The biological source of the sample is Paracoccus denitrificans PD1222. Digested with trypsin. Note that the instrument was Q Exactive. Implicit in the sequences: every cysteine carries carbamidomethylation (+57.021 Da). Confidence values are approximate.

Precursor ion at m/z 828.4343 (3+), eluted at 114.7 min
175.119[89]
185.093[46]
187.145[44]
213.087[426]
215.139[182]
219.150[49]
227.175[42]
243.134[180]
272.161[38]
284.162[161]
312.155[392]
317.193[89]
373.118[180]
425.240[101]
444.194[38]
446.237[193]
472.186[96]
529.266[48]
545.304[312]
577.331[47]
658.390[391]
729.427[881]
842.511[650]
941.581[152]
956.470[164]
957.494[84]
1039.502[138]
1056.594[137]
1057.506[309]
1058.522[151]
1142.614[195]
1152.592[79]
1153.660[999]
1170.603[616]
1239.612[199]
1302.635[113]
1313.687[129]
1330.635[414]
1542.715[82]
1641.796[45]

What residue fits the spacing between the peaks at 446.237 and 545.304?
The gap comes to 99.067. The residue that fits is valine (V), residue mass 99.068.

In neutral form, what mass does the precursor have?
Computed: 2482.281 Da. Method: (m/z − 1.00728) × 3.

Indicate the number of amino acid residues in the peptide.
It has 22 residues.

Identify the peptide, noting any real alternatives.
  LEVIRDDDTLCPDVIALVEAAR	99%

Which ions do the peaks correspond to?
y1 (175.12) | y3 (317.19) | y4 (446.24) | y5 (545.30) | y6 (658.39) | y7 (729.43) | y8 (842.51) | y9 (941.58) | y11 (1153.66) | y11^2+ (577.33) | y12 (1313.69) | b2 (243.13) | b8 (956.47) | b9^2+ (529.27) | b10 (1170.60) | b11 (1330.64) | b13 (1542.72) | b14 (1641.80) | b9-H2O (1039.50) | b10-H2O (1152.59) | a2 (215.14) | a10 (1142.61) | a11 (1302.64) | int(PD-CO) (185.09) | int(PD) (213.09) | int(PDV) (312.16) | int(CPD) (373.12) | int(PDVI) (425.24) | int(CPDV) (472.19)

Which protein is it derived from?
Thiazole synthase (thiG, A1AY12), residues 94 to 115.